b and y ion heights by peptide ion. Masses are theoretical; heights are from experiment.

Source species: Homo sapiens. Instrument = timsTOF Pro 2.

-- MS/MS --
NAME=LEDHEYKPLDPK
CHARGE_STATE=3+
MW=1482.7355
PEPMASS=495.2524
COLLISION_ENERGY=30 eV
[244.166,65%] y2
[458.214,65%] b7^2
[495.220,52%] b4
[495.269,56%] y8^2
[563.798,66%] y9^2
[569.329,42%] y5
[620.796,65%] b10^2
[621.312,100%] y10^2
[624.262,82%] b5
[787.326,18%] b6
[915.421,32%] b7

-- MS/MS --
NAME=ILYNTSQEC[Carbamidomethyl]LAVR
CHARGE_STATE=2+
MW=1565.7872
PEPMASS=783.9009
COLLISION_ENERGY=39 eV
[227.175,40%] b2
[274.187,37%] y2
[345.224,32%] y3
[390.239,43%] b3
[458.309,33%] y4
[504.282,39%] b4
[605.329,33%] b5
[618.339,20%] y5
[692.361,42%] b6
[747.382,100%] y6
[875.440,91%] y7
[949.463,42%] b8
[962.472,43%] y8
[1063.520,77%] y9
[1109.493,19%] b9
[1177.563,23%] y10
[1340.626,29%] y11

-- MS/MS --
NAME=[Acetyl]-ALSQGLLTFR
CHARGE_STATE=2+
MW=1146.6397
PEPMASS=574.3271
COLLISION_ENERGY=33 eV
[227.139,68%] b2
[314.171,52%] b3
[322.187,55%] y2
[423.235,34%] y3
[499.251,44%] b5
[536.319,56%] y4
[649.403,58%] y5
[706.425,100%] y6
[834.483,19%] y7
[921.515,36%] y8
[1034.599,18%] y9

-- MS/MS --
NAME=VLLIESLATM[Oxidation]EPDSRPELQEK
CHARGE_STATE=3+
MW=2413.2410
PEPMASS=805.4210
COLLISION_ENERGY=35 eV
[326.244,44%] b3
[439.328,69%] b4
[517.298,42%] y4
[655.403,55%] b6
[664.328,100%] y11^2
[768.487,38%] b7
[788.370,50%] y13^2
[823.888,52%] y14^2
[839.524,36%] b8
[880.430,43%] y15^2
[923.946,93%] y16^2
[988.467,45%] y17^2
[1045.010,69%] y18^2
[1101.552,84%] y19^2
[1101.553,52%] y9
[1158.094,46%] y20^2
[1216.649,45%] b11

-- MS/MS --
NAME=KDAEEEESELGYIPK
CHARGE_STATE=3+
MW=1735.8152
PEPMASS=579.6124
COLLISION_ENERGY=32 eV
[244.129,7%] b2
[244.166,36%] y2
[315.166,7%] b3
[345.713,10%] y6^2
[351.651,3%] b6^2
[357.250,11%] y3
[416.172,16%] b7^2
[444.209,12%] b4
[459.688,8%] b8^2
[518.271,7%] y9^2
[520.313,4%] y4
[524.209,14%] b9^2
[573.251,40%] b5
[577.334,100%] y5
[580.751,9%] b10^2
[609.262,5%] b11^2
[690.419,49%] y6
[702.294,50%] b6
[747.354,6%] y13^2
[819.461,18%] y7
[831.337,21%] b7
[906.493,25%] y8
[918.369,13%] b8
[1035.536,5%] y9
[1047.411,11%] b9
[1160.495,4%] b10
[1164.578,4%] y10
[1217.517,6%] b11
[1380.580,6%] b12

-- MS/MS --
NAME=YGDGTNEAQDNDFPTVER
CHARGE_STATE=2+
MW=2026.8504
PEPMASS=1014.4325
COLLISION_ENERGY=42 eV
[304.162,49%] y2
[494.188,57%] b5
[601.330,100%] y5
[608.231,39%] b6
[748.399,32%] y6
[808.311,46%] b8
[863.426,57%] y7
[936.369,29%] b9
[977.469,42%] y8
[1051.396,45%] b10
[1092.496,33%] y9
[1220.554,22%] y10
[1291.591,25%] y11